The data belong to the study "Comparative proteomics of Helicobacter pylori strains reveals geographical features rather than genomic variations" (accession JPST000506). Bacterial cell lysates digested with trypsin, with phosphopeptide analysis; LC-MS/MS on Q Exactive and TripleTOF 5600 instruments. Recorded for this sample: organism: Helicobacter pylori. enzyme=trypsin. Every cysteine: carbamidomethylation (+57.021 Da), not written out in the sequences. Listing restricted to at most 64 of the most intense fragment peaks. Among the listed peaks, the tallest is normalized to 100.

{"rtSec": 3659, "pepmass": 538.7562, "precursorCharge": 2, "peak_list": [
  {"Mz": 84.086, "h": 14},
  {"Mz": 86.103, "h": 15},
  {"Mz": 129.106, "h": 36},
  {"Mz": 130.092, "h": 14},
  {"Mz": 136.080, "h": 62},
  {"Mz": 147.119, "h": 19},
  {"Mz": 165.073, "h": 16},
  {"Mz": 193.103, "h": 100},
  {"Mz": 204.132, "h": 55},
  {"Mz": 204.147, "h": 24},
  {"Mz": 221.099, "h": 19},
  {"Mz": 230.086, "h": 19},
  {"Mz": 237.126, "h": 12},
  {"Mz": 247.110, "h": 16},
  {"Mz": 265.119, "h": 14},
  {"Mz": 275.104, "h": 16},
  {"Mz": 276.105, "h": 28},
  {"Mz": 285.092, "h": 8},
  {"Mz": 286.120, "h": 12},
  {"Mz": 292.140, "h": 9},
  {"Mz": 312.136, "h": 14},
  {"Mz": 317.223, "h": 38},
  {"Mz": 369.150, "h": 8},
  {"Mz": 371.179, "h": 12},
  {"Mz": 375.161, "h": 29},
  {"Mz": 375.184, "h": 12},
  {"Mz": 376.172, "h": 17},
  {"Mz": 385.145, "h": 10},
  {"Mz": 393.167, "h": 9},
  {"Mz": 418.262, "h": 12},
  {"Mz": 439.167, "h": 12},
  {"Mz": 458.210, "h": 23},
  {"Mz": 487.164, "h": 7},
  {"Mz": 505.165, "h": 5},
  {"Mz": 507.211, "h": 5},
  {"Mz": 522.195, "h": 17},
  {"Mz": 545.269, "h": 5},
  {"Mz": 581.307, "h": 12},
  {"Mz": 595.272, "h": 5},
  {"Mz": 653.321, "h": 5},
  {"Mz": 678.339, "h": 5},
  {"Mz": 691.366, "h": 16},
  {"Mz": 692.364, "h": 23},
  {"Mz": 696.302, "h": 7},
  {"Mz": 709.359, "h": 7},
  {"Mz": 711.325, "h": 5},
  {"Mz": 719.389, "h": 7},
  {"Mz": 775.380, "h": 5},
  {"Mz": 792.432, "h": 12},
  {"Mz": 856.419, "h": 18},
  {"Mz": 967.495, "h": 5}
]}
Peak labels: y_2 204.132, y_3 317.223, y_4 418.262, y_6-18 691.366, y_6-17 692.364, b_6-64 696.302, y_7 856.419
Peptide: GYM(ox)QYTIGK
ID confidence: high
Modifications: oxidation on M3
Bonds covered: 4 of 8
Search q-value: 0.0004
Protein: tRNA-specific 2-thiouridylase MnmA (mnmA, O25893)